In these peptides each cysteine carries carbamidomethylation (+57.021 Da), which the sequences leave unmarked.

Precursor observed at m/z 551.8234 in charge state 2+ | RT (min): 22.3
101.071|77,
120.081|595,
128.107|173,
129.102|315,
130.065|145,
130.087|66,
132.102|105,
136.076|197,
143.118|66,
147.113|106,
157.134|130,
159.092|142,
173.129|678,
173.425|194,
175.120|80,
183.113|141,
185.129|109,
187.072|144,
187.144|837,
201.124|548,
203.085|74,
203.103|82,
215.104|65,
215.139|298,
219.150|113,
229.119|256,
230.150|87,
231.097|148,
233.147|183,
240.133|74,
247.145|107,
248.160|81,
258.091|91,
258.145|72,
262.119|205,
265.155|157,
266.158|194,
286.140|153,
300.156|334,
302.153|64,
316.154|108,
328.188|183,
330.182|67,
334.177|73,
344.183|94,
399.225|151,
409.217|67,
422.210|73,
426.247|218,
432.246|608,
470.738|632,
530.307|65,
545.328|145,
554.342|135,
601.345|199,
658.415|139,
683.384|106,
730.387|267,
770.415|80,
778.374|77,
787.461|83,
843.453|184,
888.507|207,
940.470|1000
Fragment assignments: 129.10 -> y1-H2O; 130.09 -> y1-NH3; 147.11 -> y1; 187.14 -> a2; 215.14 -> b2; 230.15 -> y2-H2O; 248.16 -> y2; 286.14 -> PST internal; 344.18 -> LTE internal; 399.23 -> LPST internal; 432.25 -> y4; 545.33 -> y5; 658.42 -> y6; 787.46 -> y7; 888.51 -> y8
Peptide call: TLTEILPSTK
Posterior probability: 99%
Molecular formula: C49H87N11O17; Calculated mass: 1101.6281 Da; Precursor mass error: +3.7 ppm; Share of listed intensity explained: 27%; Observed mass: 1101.632 Da; Cleavage: one end was not made by the enzyme; Stretches of unproven order: T1-L2, P7-S8

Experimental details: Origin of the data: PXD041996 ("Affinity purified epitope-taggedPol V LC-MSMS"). Sample species: Arabidopsis thaliana. The sample: strain: T87 cell line; material: cultured cells; genotype: stably expressing 3xFLAG-10xHis-NRPE1 and GFP; extract: anti-FLAG affinity purified Pol V complex; medium: JPL3 medium. Protein cleavage by trypsin. Tandem mass spectra were obtained on Q Exactive by means of HCD fragmentation.